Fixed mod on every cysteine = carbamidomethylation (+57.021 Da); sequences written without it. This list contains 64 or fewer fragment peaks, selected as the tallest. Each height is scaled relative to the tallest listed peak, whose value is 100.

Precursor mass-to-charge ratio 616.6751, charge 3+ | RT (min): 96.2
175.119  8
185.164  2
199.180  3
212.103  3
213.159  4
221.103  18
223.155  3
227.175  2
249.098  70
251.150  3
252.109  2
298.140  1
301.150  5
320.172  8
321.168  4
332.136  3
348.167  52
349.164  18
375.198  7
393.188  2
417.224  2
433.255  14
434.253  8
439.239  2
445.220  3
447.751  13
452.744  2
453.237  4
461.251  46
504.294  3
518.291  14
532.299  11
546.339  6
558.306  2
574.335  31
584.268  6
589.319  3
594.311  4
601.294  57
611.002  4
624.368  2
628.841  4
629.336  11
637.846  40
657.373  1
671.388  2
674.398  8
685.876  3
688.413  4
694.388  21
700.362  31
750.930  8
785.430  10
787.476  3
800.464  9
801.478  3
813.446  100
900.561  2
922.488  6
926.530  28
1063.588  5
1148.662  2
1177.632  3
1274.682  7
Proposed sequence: (pyro)-QHVIIPNHILVPEAER - 0.99
Modifications: cyclisation to pyroglutamate on the N-terminus
Calculated mass: 1847.0054 Da
Bond coverage: 12 of 15
Neutral mass: 1847.003 Da
Interpreted peaks:
175.119  8 "y_1"
185.164  2 "int. VI-CO"
199.180  3 "int. II-CO"
212.103  3 "int. PN"
213.159  4 "int. VI"
221.103  18 "a_2"
223.155  3 "int. HI-CO"
227.175  2 "int. II"
249.098  70 "b_2"
251.150  3 "int. HI"
252.109  2 "int. NH"
298.140  1 "int. PEA"
301.150  5 "y_5++"
320.172  8 "a_3"
321.168  4 "unknown"
332.136  3 "unknown"
348.167  52 "b_3"
349.164  18 "int. PNH"
375.198  7 "y_3"
393.188  2 "unknown"
417.224  2 "unknown"
433.255  14 "a_4"
434.253  8 "unknown"
439.239  2 "unknown"
445.220  3 "unknown"
447.751  13 "unknown"
452.744  2 "b_8-H2O++"
453.237  4 "b_8-NH3++"
461.251  46 "b_4"
504.294  3 "unknown"
518.291  14 "b_9++"
532.299  11 "y_9++"
546.339  6 "a_5"
558.306  2 "unknown"
574.335  31 "b_5"
584.268  6 "y_5-NH3"
589.319  3 "y_10++"
594.311  4 "unknown"
601.294  57 "y_5"
611.002  4 "precursor-NH3+++"
624.368  2 "b_11++"
628.841  4 "y_11-H2O++"
629.336  11 "y_11-NH3++"
637.846  40 "y_11++"
657.373  1 "unknown"
671.388  2 "b_6"
674.398  8 "int. PNHILV"
685.876  3 "y_12-NH3++"
688.413  4 "unknown"
694.388  21 "y_12++"
700.362  31 "y_6"
750.930  8 "y_13++"
785.430  10 "b_7"
787.476  3 "unknown"
800.464  9 "y_14++"
801.478  3 "unknown"
813.446  100 "y_7"
900.561  2 "unknown"
922.488  6 "b_8"
926.530  28 "y_8"
1063.588  5 "y_9"
1148.662  2 "b_10"
1177.632  3 "y_10"
1274.682  7 "y_11"

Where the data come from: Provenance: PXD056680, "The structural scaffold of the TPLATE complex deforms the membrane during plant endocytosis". The analysed material came from Arabidopsis thaliana. Cleavage enzyme: trypsin.